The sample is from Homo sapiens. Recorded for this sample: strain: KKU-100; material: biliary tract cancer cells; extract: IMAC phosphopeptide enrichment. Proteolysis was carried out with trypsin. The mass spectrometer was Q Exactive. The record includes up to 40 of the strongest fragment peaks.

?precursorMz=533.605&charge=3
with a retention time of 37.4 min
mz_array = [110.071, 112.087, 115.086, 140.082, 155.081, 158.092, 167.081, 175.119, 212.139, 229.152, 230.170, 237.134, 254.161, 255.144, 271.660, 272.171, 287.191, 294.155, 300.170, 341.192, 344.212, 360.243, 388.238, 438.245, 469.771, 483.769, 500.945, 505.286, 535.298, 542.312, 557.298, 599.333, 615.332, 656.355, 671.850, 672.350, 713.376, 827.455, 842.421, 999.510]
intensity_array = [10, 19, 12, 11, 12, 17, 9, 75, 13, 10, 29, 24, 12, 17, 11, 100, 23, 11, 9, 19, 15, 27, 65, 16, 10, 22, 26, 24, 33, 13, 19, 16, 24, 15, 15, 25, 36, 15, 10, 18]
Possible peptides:
1. (+229.16)-GTPGGGGPRPPS(+79.97)PR: secure
Chemical formula: C62[13C]4H109N21[15N]O22P | Monoisotopic mass: 1597.7929 Da | Share of listed intensity explained: 71% | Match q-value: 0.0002 | Protein: M-phase-specific PLK1-interacting protein (MPLKIP, Q8TAP9) | Organism: Homo sapiens | Observed mass: 1597.793 Da | Stretches of unproven order: P3-G4, P8-R9, P10-S12
Identified fragments: immonium R-NH3 at 112.09; int. PG at 155.08; y1-NH3 at 158.09; y1 at 175.12; cleaved tag at 230.17; y2-H2O at 254.16; y2-NH3 at 255.14; y2 at 272.17; b1 at 287.19; y3-H3PO4 at 341.19; a2 at 360.24; b2 at 388.24; y4-H3PO4 at 438.25; b9²⁺ at 483.77; p-H3PO4³⁺ at 500.95; y5-H3PO4 at 535.30; b4 at 542.31; y12-H3PO4²⁺ at 557.30; b5 at 599.33; b12-H3PO4²⁺ at 615.33; b6 at 656.36; b7 at 713.38